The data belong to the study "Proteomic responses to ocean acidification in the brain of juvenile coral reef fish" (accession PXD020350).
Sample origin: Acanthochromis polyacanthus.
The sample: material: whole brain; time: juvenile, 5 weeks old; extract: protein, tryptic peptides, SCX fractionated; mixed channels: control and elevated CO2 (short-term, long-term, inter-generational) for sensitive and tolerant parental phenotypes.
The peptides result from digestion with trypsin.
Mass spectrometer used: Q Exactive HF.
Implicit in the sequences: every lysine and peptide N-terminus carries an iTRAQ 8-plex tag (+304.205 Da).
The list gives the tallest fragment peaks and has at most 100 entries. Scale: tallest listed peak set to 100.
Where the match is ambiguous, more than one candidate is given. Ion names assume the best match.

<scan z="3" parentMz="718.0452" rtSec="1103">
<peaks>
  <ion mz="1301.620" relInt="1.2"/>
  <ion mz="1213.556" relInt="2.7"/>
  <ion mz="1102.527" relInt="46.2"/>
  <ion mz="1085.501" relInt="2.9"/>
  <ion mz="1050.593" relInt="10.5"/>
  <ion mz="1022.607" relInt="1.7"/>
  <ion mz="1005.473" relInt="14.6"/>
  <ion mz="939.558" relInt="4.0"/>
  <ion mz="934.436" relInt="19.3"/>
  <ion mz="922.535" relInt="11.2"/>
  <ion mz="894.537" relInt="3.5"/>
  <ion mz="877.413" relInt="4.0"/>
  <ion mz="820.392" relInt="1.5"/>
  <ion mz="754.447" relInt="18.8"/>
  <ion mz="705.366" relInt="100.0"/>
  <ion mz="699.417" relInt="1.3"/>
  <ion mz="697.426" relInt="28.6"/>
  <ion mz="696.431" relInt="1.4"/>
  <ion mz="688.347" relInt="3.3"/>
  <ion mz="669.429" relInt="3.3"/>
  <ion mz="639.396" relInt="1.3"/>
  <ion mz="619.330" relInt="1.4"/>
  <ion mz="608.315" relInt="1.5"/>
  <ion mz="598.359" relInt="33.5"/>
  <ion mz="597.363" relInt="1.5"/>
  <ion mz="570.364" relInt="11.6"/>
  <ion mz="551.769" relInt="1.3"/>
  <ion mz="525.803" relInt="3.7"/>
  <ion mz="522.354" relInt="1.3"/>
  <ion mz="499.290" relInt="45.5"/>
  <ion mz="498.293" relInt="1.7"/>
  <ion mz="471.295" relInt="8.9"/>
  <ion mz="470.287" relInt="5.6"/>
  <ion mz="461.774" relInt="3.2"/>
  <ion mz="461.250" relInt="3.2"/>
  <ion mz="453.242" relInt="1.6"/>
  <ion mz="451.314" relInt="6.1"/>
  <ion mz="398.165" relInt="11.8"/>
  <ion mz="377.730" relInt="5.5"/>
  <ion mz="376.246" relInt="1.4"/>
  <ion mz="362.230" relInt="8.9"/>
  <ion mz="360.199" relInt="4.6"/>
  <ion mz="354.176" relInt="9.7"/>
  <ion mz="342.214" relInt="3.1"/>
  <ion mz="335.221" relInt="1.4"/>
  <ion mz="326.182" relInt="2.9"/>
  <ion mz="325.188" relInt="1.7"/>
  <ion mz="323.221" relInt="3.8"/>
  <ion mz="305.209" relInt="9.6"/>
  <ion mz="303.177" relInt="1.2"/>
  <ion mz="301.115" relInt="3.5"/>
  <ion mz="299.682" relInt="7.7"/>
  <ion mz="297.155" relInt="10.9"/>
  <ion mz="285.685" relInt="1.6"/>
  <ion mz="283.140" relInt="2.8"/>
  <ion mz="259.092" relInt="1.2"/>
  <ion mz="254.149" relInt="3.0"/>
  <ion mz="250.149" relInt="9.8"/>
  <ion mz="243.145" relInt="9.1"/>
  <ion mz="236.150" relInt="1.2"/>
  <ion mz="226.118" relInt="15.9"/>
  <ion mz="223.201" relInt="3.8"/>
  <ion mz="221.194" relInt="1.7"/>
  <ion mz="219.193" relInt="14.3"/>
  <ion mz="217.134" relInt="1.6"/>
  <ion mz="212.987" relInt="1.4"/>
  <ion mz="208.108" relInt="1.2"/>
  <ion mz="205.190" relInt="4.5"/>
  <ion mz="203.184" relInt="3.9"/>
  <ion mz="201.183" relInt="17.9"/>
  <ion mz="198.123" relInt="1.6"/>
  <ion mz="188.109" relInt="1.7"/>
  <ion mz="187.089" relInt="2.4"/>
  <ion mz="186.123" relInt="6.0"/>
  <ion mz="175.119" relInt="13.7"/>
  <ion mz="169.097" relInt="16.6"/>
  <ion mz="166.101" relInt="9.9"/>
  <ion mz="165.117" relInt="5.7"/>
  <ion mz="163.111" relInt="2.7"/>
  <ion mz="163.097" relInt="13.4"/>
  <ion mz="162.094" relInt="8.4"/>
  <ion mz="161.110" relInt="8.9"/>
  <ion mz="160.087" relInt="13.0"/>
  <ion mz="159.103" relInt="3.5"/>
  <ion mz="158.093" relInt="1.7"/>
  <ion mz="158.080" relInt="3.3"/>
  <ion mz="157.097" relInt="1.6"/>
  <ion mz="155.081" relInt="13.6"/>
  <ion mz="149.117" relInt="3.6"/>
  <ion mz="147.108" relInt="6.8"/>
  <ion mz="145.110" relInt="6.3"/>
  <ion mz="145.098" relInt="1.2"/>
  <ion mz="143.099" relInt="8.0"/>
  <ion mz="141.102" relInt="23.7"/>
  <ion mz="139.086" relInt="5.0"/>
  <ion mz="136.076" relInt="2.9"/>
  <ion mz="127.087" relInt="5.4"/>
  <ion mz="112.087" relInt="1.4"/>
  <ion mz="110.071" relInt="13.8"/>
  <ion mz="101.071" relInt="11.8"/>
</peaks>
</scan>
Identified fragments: Imm-Q = 101.07, Imm-H = 110.07, Imm-R-NH3 = 112.09, internal GP-CO = 127.09, internal PA-CO = 141.10, internal GP = 155.08, internal VG = 157.10, y1-NH3 = 158.09, internal PA = 169.10, y1 = 175.12, internal QP-CO = 198.12, internal QP = 226.12, b2++ = 250.15, internal VGP = 254.15, internal PAGG = 283.14, internal PAQ = 297.16, b3++ = 299.68, internal AGGD = 301.12, y3 = 303.18, internal VGPA = 325.19, internal GPAQ = 354.18, y4 = 360.20, b1 = 362.23, b5++ = 377.73, internal PAGGD = 398.17, y5 = 461.25, b7++ = 461.77, a2 = 471.30, b2 = 499.29, b8++ = 525.80, y12++ = 551.77, a3 = 570.36, b3 = 598.36, y6 = 608.32, a4 = 669.43, y7-NH3 = 688.35, b4 = 697.43, y7 = 705.37, b5 = 754.45, y8 = 820.39, y9 = 877.41, b7 = 922.54, y10 = 934.44, y11 = 1005.47, a8 = 1022.61, b8 = 1050.59, y12-NH3 = 1085.50, y12 = 1102.53, y13-NH3 = 1213.56, y14 = 1301.62
Candidate: GHVVGPAQPAGGDPFTGGAR - very high
Monoisotopic mass: 2151.1128 Da
Share of listed intensity explained: 72%
Backbone bonds with an ion: 18 of 19
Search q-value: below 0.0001
Measured neutral mass: 2151.114 Da